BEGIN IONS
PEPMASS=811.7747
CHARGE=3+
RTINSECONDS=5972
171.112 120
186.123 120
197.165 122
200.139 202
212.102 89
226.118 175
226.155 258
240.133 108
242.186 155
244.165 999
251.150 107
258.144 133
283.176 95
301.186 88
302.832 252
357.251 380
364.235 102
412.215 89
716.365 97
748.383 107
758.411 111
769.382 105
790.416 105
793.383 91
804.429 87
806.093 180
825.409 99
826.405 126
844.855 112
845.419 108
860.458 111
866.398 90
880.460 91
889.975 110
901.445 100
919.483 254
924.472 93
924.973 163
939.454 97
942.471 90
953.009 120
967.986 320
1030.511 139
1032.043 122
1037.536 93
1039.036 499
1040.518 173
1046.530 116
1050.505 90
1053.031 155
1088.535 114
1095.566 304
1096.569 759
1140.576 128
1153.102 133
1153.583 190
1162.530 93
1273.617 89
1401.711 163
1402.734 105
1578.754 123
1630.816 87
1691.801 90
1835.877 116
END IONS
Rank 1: KLSGLSAFDIAEELVRTMDLPK [highly likely]
Theoretical neutral mass: 2432.2985 Da
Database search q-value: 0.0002
Protein match: Methyl-CpG-binding domain protein 3 (Mbd3, Q9Z2D8)
Protein positions: 142-163
Fragment assignments: y2 at 244.165 | y3 at 357.251 | y7 at 860.458 | y12 at 1401.711 | y16++ at 924.472 | y17++ at 967.986 | y19++ at 1053.031 | y20++ at 1096.569 | y21++ at 1153.102 | b2 at 242.186 | b9 at 919.483 | b19++ at 1039.036 | b20++ at 1095.566 | y2-H2O at 226.155 | y15-NH3++ at 880.460 | b19-NH3++ at 1030.511 | parent-NH3+++ at 806.093 | internal-GL at 171.112 | internal-LSG-H2O at 240.133 | internal-LSG at 258.144 | y16++ 13C at 924.973

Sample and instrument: Sample from Mus musculus. Conditions of this sample: strain: NRAS-mutated mouse melanoma cells; material: cultured melanoma cells; medium: HAM F-12 with 10% fetal bovine serum; extract: anti-ARAF immunoprecipitation, on-bead tryptic digest. The proteins were cleaved with trypsin. Instrument used: Q Exactive HF-X. Fragmentation used: HCD.